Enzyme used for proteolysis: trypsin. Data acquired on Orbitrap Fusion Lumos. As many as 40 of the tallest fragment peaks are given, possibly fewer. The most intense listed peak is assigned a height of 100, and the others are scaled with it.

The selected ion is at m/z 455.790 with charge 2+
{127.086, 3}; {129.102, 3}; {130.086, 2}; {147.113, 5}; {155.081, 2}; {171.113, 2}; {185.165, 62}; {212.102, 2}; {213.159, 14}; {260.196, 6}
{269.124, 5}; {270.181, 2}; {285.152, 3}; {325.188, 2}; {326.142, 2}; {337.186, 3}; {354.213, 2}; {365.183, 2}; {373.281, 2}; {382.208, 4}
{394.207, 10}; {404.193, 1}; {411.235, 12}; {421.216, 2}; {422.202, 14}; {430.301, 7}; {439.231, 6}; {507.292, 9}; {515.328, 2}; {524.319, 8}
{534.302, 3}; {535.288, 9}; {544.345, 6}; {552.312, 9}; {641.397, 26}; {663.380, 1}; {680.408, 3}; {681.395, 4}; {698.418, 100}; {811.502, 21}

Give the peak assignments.
y1 = 147.113 | y2 = 260.196 | y3 = 373.281 | y4 = 430.301 | y5 = 544.345 | y6 = 641.397 | y7 = 698.418 | y8 = 811.502 | b2 = 213.159 | b3 = 270.181 | y1-H2O = 129.102 | y1-NH3 = 130.086 | y7-NH3 = 681.395 | a2 = 185.165 | internal GP-CO = 127.086 | internal GP = 155.081 | internal LG = 171.113 | internal PN = 212.102 | internal GPN = 269.124 | internal LGPN = 382.208

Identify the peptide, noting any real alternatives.
VLGPNGLLK
Match probability: 99%

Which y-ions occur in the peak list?
y1, y2, y3, y4, y5, y6, y7 and y8.